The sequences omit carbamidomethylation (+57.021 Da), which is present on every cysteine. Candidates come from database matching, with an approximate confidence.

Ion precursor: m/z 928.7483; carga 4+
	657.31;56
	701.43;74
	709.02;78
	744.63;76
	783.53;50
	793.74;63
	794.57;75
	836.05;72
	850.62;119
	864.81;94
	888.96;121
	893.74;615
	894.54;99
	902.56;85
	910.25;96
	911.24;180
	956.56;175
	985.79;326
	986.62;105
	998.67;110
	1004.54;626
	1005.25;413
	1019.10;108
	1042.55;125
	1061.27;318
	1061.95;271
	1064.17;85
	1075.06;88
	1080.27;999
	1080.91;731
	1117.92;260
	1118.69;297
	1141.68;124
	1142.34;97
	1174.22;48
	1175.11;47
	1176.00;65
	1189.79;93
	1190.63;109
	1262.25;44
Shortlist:
1. AAFALGGLGSGFASNR(+6)EELSALVAPAFAHTSQVLVDK(+4) (99%)
PTMs: a heavy SILAC label on R16 and a SILAC label on K37; Formula: C160[13C]6H257[2H]4N45O51; Calculated monoisotopic mass: 3710.9665 Da; Error: -0.7 ppm; Share of listed intensity explained: 50%; Cleavages seen: 12 of 36; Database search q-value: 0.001; Protein: Multifunctional protein CAD (CAD, P27708); Residues: 556-592; Species: Homo sapiens; Neutral mass: 3710.964 Da; Order not shown by the fragments: A1-F3, A4-L5, G7-L8, G9-S10, F12-A13, N15-A21, L22-V23, P25-H29, T30-K37
Assigned peaks: 701.43: b8 | 709.02: y13^2 | 744.63: y14^2 | 836.05: y23^3 | 850.62: y16^2 | 864.81: y24^3 | 893.74: y8 | 902.56: b11 | 956.56: y27^3 | 985.79: y28^3 or y19^2 | 1004.54: y29^3 | 1061.27: y31^3 | 1080.27: y32^3 | 1141.68: y34^3

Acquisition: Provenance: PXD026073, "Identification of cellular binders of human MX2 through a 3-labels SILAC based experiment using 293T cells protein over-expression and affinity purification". Sample organism: Homo sapiens. Recorded for this sample: strain: 293T; material: cell lysate; extract: streptavidin affinity purification. The digest was prepared with trypsin. For these measurements the instrument was LTQ Orbitrap Velos. The fragment scans are low resolution (about ±0.5 m/z).